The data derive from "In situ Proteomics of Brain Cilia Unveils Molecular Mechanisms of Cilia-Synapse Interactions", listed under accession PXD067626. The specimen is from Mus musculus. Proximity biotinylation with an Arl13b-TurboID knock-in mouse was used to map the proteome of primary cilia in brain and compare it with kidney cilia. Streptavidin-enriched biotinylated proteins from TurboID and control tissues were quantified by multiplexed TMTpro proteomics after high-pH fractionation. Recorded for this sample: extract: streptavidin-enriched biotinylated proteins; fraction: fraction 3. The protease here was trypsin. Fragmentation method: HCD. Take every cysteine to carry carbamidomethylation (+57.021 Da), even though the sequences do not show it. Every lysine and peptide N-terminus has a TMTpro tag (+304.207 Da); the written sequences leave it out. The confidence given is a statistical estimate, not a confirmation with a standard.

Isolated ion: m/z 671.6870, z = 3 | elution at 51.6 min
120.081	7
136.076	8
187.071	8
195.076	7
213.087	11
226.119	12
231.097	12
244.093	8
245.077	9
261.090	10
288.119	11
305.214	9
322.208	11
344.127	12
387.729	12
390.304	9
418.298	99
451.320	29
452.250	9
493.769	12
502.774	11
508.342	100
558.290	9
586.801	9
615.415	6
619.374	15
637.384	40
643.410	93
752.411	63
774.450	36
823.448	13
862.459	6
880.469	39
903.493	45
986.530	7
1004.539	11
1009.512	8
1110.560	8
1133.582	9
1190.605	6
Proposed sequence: LPQMETEGADEGK 99%
PTMs: only the fixed ones
Calculated mass: 2012.0382 Da
Explained intensity: 87%
From protein: E3 ubiquitin-protein ligase UBR4 (Ubr4, A2AN08)
Fragment assignments:
120.081	7 none
136.076	8 none
187.071	8 int. EG
195.076	7 none
213.087	11 int. ET-18
226.119	12 int. PQ
231.097	12 int. ET
244.093	8 int. GAD
245.077	9 int. DE
261.090	10 int. ME
288.119	11 int. TEG
305.214	9 whole tag
322.208	11 none
344.127	12 none
387.729	12 none
390.304	9 a(1)
418.298	99 b(1)
451.320	29 y(1)
452.250	9 none
493.769	12 none
502.774	11 none
508.342	100 y(2)
558.290	9 none
586.801	9 none
615.415	6 a(3)
619.374	15 y(3)-18
637.384	40 y(3)
643.410	93 b(3)
752.411	63 y(4)
774.450	36 b(4)
823.448	13 y(5)
862.459	6 y(6)-18
880.469	39 y(6)
903.493	45 b(5)
986.530	7 b(6)-18
1004.539	11 b(6)
1009.512	8 y(7)
1110.560	8 y(8)
1133.582	9 b(7)
1190.605	6 b(8)